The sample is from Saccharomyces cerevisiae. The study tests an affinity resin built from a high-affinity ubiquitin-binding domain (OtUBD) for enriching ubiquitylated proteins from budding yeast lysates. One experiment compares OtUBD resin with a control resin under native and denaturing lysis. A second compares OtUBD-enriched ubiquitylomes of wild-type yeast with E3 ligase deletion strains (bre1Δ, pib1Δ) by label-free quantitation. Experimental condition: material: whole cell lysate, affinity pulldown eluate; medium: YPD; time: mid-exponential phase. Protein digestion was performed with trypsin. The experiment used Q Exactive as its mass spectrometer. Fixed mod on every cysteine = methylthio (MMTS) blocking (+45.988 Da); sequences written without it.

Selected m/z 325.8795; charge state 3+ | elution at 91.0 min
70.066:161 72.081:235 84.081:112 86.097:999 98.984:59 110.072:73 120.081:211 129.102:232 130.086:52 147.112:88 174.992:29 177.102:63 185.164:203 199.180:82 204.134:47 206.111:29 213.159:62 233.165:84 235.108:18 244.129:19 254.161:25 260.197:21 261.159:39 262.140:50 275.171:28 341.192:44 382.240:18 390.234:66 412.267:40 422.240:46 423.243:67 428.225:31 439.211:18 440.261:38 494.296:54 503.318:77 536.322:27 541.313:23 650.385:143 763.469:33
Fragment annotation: imm V at 72.081 | imm K-NH3 at 84.081 | imm L/I at 86.097 | imm F at 120.081 | y1-H2O at 129.102 | y1-NH3 at 130.086 | y1 at 147.112 | a2 at 185.164 | b2 at 213.159 | internal LF-CO at 233.165 | y2-H2O at 244.129 | internal LF at 261.159 | y2 at 262.140 | y6²⁺ at 382.240 | y3 at 390.234 | y4 at 503.318 | y5 at 650.385 | y6 at 763.469
Shortlist:
1. LVLFIKDK	almost certain
Molecular formula: C48H82N10O11; Monoisotopic mass: 974.6165 Da; Explained intensity: 73%; Cleavages seen: 6 of 7; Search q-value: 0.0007; From protein: Nucleolar protein 56 (NOP56, Q12460); Location: 219-226; Organism: Saccharomyces cerevisiae; Precursor neutral mass: 974.617 Da; Residues whose order the peaks leave open: L1-V2